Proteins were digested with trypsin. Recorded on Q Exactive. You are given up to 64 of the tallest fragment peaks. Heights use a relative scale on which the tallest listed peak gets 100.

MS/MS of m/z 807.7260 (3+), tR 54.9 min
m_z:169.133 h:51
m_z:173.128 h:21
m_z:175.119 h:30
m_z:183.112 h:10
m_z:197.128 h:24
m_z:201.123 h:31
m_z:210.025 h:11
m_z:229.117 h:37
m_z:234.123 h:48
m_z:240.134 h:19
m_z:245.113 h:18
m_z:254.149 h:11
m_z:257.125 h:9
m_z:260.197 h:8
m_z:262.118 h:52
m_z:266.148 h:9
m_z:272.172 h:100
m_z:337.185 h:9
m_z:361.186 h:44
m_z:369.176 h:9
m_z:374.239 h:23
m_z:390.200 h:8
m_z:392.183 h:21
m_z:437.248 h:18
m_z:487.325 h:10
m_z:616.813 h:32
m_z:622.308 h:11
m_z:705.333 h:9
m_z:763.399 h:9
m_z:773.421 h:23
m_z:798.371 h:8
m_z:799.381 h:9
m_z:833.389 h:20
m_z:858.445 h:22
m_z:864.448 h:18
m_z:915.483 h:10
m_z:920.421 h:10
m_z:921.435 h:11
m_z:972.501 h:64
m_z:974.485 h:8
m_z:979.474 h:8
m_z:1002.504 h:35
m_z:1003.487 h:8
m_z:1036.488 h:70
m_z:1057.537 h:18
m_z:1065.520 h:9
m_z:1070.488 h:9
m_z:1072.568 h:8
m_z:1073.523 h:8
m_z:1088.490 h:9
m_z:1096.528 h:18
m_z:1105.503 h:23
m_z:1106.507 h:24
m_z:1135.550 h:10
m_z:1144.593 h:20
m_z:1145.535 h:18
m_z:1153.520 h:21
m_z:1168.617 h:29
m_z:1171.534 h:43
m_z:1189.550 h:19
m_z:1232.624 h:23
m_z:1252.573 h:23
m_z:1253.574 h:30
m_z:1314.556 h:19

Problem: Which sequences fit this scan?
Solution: IDYVNTHGTSTPVGDTM(ox)ELGGIK
Posterior probability: 0.99

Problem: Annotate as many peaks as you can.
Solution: 201.123 a2, 229.117 b2, 254.149 internal PVG, 260.197 y2, 369.176 internal PVGD, 374.239 y4, 392.183 b3, 487.325 y5, 616.813 y12^2, 763.399 y7, 864.448 y8, 972.501 y10-CH4SO, 979.474 y9, 1036.488 y10, 1070.488 b10-H2O, 1088.490 b10, 1135.550 y11, 1145.535 y22-H2O^2, 1168.617 y12-CH4SO, 1171.534 b11-H2O, 1189.550 b11, 1232.624 y12

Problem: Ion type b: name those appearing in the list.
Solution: b2, b3, b10 and b11.

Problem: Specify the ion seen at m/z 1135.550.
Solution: m/z 1135.550 = y11; the last 11 residues (VGDTMELGGIK), charge 1+.

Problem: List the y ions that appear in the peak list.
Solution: y2, y4, y5, y7, y8, y9, y10, y11 and y12.

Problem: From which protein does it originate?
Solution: Nodulation protein E (PANT1444_LOCUS21207, A0A7S0I5H8), residues 337 to 359.